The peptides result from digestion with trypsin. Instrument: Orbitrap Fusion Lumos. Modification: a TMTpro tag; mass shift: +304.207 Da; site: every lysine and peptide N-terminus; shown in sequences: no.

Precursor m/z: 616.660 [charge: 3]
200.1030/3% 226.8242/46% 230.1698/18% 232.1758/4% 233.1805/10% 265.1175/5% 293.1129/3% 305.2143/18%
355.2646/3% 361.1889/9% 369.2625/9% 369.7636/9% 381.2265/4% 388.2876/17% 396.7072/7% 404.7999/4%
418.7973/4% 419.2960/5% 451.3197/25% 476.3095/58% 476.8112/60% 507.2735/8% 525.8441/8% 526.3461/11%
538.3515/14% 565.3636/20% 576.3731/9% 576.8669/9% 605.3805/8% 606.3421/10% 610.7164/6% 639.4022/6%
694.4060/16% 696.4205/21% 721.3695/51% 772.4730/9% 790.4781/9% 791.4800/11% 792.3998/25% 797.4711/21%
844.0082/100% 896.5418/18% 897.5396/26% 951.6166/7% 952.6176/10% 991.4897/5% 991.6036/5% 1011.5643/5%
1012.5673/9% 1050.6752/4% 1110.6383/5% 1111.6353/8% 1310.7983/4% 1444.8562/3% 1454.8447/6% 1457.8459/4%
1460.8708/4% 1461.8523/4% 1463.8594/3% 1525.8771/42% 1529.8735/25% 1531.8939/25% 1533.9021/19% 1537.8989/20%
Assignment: DSVDASQFENK 80%; DSVDAAQYENK 10%
Annotated peaks (top candidate):
451.3197  y1
565.3636  y2
694.4060  y3
507.2735  b2
606.3421  b3
721.3695  b4
792.3998  b5
305.2143  cleaved tag